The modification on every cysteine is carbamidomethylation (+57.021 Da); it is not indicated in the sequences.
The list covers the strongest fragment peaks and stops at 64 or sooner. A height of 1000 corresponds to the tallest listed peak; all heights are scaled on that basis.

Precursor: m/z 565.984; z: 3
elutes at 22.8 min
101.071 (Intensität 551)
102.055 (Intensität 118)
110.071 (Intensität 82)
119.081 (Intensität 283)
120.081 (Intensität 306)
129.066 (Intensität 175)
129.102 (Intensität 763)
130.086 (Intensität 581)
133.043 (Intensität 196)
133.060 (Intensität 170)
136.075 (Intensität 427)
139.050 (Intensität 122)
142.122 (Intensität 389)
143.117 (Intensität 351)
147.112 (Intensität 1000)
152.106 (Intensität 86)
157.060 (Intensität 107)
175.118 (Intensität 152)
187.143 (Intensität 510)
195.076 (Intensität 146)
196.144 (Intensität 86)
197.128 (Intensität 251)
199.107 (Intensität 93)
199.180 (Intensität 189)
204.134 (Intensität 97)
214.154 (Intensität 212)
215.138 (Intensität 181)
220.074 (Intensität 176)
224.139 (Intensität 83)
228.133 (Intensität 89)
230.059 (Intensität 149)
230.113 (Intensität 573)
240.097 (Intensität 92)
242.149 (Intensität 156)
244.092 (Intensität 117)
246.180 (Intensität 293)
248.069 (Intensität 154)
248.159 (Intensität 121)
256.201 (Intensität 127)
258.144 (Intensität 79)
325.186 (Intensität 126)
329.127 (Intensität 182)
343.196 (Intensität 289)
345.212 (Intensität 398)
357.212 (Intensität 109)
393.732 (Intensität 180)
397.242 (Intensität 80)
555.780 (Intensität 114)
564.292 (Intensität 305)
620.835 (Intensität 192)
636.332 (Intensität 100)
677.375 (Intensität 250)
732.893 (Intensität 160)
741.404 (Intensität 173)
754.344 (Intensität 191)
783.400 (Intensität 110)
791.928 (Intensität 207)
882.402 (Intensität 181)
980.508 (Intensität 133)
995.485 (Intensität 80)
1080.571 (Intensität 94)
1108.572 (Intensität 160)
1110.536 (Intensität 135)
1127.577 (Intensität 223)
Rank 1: ITQLLPREQNEQVK 0.99
Modifications: none
Chemical formula: C73H126N22O24
Calculated mass: 1694.9315 Da
Intensity explained: 47%
Cleavages seen: 7 of 13
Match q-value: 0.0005
Organism: Equus caballus
Neutral mass: 1694.930 Da
Fragment assignments:
101.071 (Intensität 551) (Q immonium)
102.055 (Intensität 118) (E immonium)
110.071 (Intensität 82) (none)
119.081 (Intensität 283) (none)
120.081 (Intensität 306) (none)
129.066 (Intensität 175) (none)
129.102 (Intensität 763) (y1-H2O)
130.086 (Intensität 581) (y1-NH3)
133.043 (Intensität 196) (none)
133.060 (Intensität 170) (none)
136.075 (Intensität 427) (none)
139.050 (Intensität 122) (none)
142.122 (Intensität 389) (none)
143.117 (Intensität 351) (none)
147.112 (Intensität 1000) (y1)
152.106 (Intensität 86) (none)
157.060 (Intensität 107) (none)
175.118 (Intensität 152) (none)
187.143 (Intensität 510) (a2)
195.076 (Intensität 146) (none)
196.144 (Intensität 86) (none)
197.128 (Intensität 251) (b2-H2O)
199.107 (Intensität 93) (none)
199.180 (Intensität 189) (none)
204.134 (Intensität 97) (none)
214.154 (Intensität 212) (none)
215.138 (Intensität 181) (b2)
220.074 (Intensität 176) (none)
224.139 (Intensität 83) (none)
228.133 (Intensität 89) (none)
230.059 (Intensität 149) (none)
230.113 (Intensität 573) (none)
240.097 (Intensität 92) (none)
242.149 (Intensität 156) (none)
244.092 (Intensität 117) (none)
246.180 (Intensität 293) (y2)
248.069 (Intensität 154) (none)
248.159 (Intensität 121) (none)
256.201 (Intensität 127) (none)
258.144 (Intensität 79) (none)
325.186 (Intensität 126) (b3-H2O)
329.127 (Intensität 182) (none)
343.196 (Intensität 289) (b3)
345.212 (Intensität 398) (none)
357.212 (Intensität 109) (y3-NH3)
393.732 (Intensität 180) (none)
397.242 (Intensität 80) (none)
555.780 (Intensität 114) (y9-NH3(2+))
564.292 (Intensität 305) (y9(2+))
620.835 (Intensität 192) (y10(2+))
636.332 (Intensität 100) (none)
677.375 (Intensität 250) (y11(2+))
732.893 (Intensität 160) (y12-NH3(2+))
741.404 (Intensität 173) (y12(2+))
754.344 (Intensität 191) (internal PREQNE)
783.400 (Intensität 110) (none)
791.928 (Intensität 207) (y13(2+))
882.402 (Intensität 181) (none)
980.508 (Intensität 133) (none)
995.485 (Intensität 80) (none)
1080.571 (Intensität 94) (none)
1108.572 (Intensität 160) (none)
1110.536 (Intensität 135) (none)
1127.577 (Intensität 223) (y9)

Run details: The sample is from Equus caballus. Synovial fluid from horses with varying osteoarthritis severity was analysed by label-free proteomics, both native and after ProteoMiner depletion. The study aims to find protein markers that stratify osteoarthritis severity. The proteins had been digested by trypsin. Instrument = Q Exactive.